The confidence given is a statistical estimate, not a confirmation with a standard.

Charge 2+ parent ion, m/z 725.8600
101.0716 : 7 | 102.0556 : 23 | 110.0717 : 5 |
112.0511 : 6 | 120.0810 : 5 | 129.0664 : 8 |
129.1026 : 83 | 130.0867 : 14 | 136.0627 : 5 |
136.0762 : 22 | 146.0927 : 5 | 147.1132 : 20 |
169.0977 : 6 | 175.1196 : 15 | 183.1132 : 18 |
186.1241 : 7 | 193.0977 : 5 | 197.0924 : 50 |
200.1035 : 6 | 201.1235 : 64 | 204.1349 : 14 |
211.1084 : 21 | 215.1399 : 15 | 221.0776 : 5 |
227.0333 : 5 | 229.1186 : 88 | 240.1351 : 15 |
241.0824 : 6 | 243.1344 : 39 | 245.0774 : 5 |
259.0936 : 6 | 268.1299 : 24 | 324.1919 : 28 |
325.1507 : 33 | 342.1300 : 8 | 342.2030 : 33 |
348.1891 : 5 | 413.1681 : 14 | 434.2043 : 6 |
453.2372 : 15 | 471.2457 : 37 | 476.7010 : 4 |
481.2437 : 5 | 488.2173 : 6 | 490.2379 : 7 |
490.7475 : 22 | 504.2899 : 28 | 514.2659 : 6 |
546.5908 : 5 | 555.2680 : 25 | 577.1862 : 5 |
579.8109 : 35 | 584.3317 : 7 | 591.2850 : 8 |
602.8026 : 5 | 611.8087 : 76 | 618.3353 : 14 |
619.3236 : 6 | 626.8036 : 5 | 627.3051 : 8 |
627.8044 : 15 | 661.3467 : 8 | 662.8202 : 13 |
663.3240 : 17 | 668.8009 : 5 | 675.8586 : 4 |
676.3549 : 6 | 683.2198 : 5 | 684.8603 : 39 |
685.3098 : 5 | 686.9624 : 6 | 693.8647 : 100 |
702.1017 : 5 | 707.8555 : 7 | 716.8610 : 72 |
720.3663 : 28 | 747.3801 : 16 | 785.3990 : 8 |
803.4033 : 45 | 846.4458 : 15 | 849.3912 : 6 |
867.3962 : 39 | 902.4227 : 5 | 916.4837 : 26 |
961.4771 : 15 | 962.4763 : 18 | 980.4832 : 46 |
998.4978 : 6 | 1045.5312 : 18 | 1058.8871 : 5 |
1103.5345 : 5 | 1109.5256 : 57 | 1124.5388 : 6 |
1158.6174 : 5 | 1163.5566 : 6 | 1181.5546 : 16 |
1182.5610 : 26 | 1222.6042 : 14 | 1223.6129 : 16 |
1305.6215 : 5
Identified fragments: 147.1132 = y1 +K | 204.1349 = y2 +G | 348.1891 = y4 +GS | 504.2899 = y5 +R | 619.3236 = y6 +D | 720.3663 = y7 +T | 867.3962 = y8 +M(+15.99) | 434.2043 = y8++ | 980.4832 = y9 +I | 490.7475 = y9++ | 1109.5256 = y10 +E | 555.2680 = y10++ | 1222.6042 = y11 +I | 611.8087 = y11++ | 661.3467 = y12++ +V | 229.1186 = b2 +EV | 342.2030 = b3 +I | 471.2457 = b4 +E | 584.3317 = b5 +I | 1103.5345 = b9 | 129.1026 = y1-H2O | 130.0867 = y1-NH3 | 186.1241 = y2-H2O | 803.4033 = y8-CH4SO | 849.3912 = y8-H2O | 916.4837 = y9-CH4SO | 962.4763 = y9-H2O | 1045.5312 = y10-CH4SO | 1158.6174 = y11-CH4SO | 579.8109 = y11-CH4SO++ | 602.8026 = y11-H2O++ | 211.1084 = b2-H2O | 324.1919 = b3-H2O | 453.2372 = b4-H2O | 102.0556 = a1 | 201.1235 = a2 | 693.8647 = precursor-CH4SO++ | 716.8610 = precursor-H2O++ | 215.1399 = internal-IE-CO | 243.1344 = internal-IE | 1223.6129 = y11 13C
Matches:
1. EVIEIM(+15.99)TDRGSGK, probability 0.90
Modified residues: oxidation on M6; Elemental formula: C59H103N17O23S; Calculated mass: 1449.7133 Da; Share of listed intensity explained: 67%; Bond coverage: 11 of 12; Residues whose order the peaks leave open: G10-S11

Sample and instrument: Origin (species): Homo sapiens. The technique used to fragment the peptides was HCD.